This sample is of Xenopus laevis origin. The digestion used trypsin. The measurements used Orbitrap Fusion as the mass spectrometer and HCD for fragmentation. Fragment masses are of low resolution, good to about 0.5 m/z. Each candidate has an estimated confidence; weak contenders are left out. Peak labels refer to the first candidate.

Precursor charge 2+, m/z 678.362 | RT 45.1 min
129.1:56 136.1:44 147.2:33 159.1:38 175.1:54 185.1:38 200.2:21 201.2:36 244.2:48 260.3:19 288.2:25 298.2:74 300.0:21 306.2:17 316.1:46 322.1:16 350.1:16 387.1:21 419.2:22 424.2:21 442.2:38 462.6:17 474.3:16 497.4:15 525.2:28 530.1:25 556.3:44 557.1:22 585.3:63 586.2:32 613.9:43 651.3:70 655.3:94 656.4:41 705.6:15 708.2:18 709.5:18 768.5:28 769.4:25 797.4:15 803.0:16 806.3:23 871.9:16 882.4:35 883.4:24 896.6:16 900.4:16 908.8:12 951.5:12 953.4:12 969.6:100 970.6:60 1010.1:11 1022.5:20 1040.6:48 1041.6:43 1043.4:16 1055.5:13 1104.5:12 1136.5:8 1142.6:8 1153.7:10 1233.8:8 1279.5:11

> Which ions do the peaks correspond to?
* 147.2 = y1
* 244.2 = y2
* 442.2 = y4
* 556.3 = y5
* 655.3 = y6
* 768.5 = y7
* 882.4 = y8
* 969.6 = y9
* 1040.6 = y10
* 1153.7 = y11
* 316.1 = b3
* 387.1 = b4
* 474.3 = b5
* 129.1 = y1-H2O
* 424.2 = y4-H2O
* 951.5 = y9-H2O
* 1136.5 = y11-NH3
* 185.1 = b2-H2O
* 298.2 = b3-H2O
* 175.1 = a2
* 288.2 = a3
* 656.4 = y6 13C
* 883.4 = y8 13C
* 970.6 = y9 13C

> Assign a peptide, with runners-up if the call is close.
1) DSLASNIVNPTPK	0.99

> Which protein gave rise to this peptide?
Calmodulin-regulated spectrin-associated protein 1 (camsap1, Q6IRN6), residues 495 to 507 (other genes whose proteins hold it: 4).

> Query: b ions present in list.
b3, b4 and b5.